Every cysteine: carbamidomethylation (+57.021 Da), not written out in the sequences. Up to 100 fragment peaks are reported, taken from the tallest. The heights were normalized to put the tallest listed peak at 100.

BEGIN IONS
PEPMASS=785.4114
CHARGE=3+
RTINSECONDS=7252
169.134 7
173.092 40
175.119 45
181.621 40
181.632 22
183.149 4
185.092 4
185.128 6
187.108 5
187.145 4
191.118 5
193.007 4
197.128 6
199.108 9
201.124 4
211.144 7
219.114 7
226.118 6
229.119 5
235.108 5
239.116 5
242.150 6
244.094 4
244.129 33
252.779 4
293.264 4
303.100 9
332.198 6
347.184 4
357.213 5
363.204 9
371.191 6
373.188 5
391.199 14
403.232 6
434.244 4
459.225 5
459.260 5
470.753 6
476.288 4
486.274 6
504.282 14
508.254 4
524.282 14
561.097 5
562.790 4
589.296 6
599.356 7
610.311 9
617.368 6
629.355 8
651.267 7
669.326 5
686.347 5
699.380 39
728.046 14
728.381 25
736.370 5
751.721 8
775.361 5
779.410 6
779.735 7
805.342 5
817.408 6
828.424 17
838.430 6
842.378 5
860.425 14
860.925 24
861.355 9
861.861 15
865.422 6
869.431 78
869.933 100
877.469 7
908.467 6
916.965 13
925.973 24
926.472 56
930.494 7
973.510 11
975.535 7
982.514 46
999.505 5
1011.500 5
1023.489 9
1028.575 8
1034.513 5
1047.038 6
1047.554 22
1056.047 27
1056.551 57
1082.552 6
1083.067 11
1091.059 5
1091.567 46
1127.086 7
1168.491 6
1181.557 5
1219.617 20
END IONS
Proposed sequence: TAAFLLPILSQIYADGPGEALR + a potassium ion in place of a proton (+37.956 Da) (site open)
Est. probability: 40%
Assignments:
y1 175.119
y7 699.380
y16 2+ 869.431
y17 2+ 925.973
y18 2+ 982.514
y19 2+ 1056.047
y20 2+ 1091.567
y20 3+ 728.046
y21 2+ 1127.086
b2 173.092
b3 244.129
b4 391.199
b5 504.282
b6 617.368
y16-H2O 2+ 860.425
y16-NH3 2+ 860.925
y17-H2O 2+ 916.965
y18-H2O 2+ 973.510
y19-H2O 2+ 1047.038
y20-H2O 2+ 1082.552
y20-NH3 2+ 1083.067
b3-H2O 226.118
b4-H2O 373.188
b5-H2O 486.274
b6-H2O 599.356
a4 363.204
a5 476.288
p-H2O 3+ 779.410
p-NH3 3+ 779.735
int(LP-CO) 183.149
int(AL) 185.128
int(AF-CO) 191.118
int(LS) 201.124
int(LP) 211.144
int(AF) 219.114
int(YA) 235.108
int(QI) 242.150
int(AFL) 332.198
int(GEAL) 371.191
int(AAFL) 403.232
y20 3+ isotope 728.381
y16 2+ isotope 869.933
y19 2+ isotope 1056.551

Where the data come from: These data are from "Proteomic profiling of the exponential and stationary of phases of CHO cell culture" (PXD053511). The sample was obtained from Cricetulus griseus. Sample conditions: strain: CHO-K1GS (non-antibody producing); material: cell pellet; medium: CD FortiCHO with 4 mM L-glutamine; treatment: cycloheximide before harvest; dose: 100 µg/ml for 5 min; time: 96 h (exponential phase). The peptides come from proteins digested with trypsin. The instrument in this experiment was Orbitrap Eclipse; ions were fragmented by HCD.